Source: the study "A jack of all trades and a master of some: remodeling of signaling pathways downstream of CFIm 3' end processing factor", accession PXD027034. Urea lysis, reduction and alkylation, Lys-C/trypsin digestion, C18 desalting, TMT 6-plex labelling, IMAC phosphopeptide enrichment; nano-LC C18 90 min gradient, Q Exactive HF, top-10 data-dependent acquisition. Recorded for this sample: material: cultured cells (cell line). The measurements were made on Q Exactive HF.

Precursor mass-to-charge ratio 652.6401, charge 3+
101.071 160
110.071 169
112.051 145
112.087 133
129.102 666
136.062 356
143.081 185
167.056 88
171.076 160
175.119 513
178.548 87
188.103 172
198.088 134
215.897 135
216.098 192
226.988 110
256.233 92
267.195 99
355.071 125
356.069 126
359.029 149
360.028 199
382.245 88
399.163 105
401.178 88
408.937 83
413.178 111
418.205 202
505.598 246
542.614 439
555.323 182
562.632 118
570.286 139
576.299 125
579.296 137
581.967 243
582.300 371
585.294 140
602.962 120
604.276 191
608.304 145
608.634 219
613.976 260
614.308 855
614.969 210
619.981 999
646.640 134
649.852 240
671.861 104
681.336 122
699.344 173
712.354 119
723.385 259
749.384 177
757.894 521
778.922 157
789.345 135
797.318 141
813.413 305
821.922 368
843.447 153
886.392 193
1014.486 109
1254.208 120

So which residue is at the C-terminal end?
Arginine (R).

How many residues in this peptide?
It has 16 residues.

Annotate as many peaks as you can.
175.119,y1
418.205,y3
604.276,y5
789.345,y7
886.392,y8
1014.486,y9
649.852,y11++
723.385,y12++
216.098,b2
712.354,b12++
401.178,y3-NH3
757.894,y13-H3PO4++
821.922,y14-H3PO4++
198.088,b2-H2O
413.178,b4-H3PO4
188.103,a2
619.981,p-H3PO4+++
646.640,p-H2O+++
101.071,Imm-Q
112.087,Imm-R-NH3

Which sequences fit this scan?
NTQS[+79.9663]FKRKPGQADNER (almost certain)

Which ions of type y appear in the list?
y1, y3, y5, y7, y8, y9, y11 and y12.

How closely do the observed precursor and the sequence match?
Calculation gives m/z 652.6410, hence an error of -1.3 ppm.

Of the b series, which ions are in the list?
b2 and b12.

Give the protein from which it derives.
Midasin (MDN1, Q9NU22), residues 5093 to 5108.